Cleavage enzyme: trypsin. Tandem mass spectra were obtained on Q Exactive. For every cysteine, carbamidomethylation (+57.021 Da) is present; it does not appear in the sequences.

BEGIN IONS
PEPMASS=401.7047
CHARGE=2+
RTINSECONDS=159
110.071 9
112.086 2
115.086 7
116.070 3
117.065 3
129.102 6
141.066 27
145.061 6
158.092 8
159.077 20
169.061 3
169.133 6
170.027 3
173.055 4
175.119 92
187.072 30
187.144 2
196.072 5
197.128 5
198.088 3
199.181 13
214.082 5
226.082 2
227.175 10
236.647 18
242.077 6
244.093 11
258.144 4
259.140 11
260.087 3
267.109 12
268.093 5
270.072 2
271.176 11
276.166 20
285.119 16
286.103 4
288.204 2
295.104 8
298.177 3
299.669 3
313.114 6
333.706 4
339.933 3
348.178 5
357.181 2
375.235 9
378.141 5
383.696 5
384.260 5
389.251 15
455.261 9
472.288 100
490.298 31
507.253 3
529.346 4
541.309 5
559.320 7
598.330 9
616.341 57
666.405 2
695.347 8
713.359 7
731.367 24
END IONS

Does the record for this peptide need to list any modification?
None.

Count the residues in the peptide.
Number of residues: 8.

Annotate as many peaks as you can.
y1 at 175.119, y2 at 276.166, y3 at 375.235, y4 at 472.288, y4²⁺ at 236.647, y5 at 559.320, y6 at 616.341, y7 at 731.367, b2 at 187.072, b3 at 244.093, y1-NH3 at 158.092, y2-NH3 at 259.140, y4-NH3 at 455.261, y5-H2O at 541.309, y6-H2O at 598.330, y6-H2O²⁺ at 299.669, y7-H2O at 713.359, y7-H2O²⁺ at 357.181, b2-H2O at 169.061, b3-H2O at 226.082, b4-H2O at 313.114, a2 at 159.077, internal GS-CO at 117.065, internal GS at 145.061, internal PV-CO at 169.133, internal DG at 173.055, internal PV at 197.128, internal DGS-H2O at 242.077, internal DGS at 260.087, internal PVT at 298.177, immonium R-NH3 at 112.086

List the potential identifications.
ADGSPVTR
How sure: 0.99

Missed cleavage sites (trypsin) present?
It has none.

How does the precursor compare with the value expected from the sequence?
m/z calculated: 401.7063. Resulting error: -4.0 ppm.

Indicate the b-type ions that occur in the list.
b2 and b3.